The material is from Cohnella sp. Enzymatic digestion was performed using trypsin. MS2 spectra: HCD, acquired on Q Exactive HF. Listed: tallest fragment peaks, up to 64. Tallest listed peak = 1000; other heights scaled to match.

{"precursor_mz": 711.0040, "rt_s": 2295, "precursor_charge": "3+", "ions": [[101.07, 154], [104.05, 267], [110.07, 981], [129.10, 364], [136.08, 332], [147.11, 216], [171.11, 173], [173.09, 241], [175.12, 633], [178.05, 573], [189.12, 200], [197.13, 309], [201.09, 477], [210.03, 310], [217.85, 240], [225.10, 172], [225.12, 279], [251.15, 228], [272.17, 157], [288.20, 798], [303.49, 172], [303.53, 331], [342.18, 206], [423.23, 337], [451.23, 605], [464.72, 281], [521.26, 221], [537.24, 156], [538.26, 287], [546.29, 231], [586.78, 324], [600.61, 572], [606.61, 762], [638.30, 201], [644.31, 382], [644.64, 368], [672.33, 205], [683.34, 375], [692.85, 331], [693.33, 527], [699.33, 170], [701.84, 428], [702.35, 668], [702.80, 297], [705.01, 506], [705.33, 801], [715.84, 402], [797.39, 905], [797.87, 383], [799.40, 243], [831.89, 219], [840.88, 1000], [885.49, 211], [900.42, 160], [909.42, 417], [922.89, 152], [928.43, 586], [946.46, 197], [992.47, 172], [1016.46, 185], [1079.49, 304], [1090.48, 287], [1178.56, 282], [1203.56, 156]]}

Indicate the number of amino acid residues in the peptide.
Number of residues: 19.

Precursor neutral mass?
2129.990 Da, calculated as (m/z − 1.00728) × 3.

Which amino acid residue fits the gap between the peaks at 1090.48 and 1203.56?
Gap: 113.08 | Match: leucine or isoleucine (L/I) | Residue mass: 113.08

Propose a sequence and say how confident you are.
1) AELHSYSSGTGLMNHEEIR (99%)

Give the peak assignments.
104.05 is immonium M, 110.07 is immonium H, 136.08 is immonium Y, 171.11 is internal-GL, 173.09 is a2+, 175.12 is y1+, 201.09 is b2+, 225.10 is internal-HS, 251.15 is internal-LH, 288.20 is y2+, 342.18 is y5++, 423.23 is a4+, 451.23 is b4+, 464.72 is y7++, 521.26 is y8++, 538.26 is b5+, 546.29 is y4+, 606.61 is y16+++, 644.31 is y17+++, 672.33 is y12++, 683.34 is y5+, 705.01 is prec-H2O+++, 705.33 is prec-NH3+++, 715.84 is y13++, 797.39 is y6+, 831.89 is y15-H2O++, 840.88 is y15++, 900.42 is y16-H2O++, 909.42 is y16++, 928.43 is y7+, 1090.48 is b11+, 1203.56 is b12+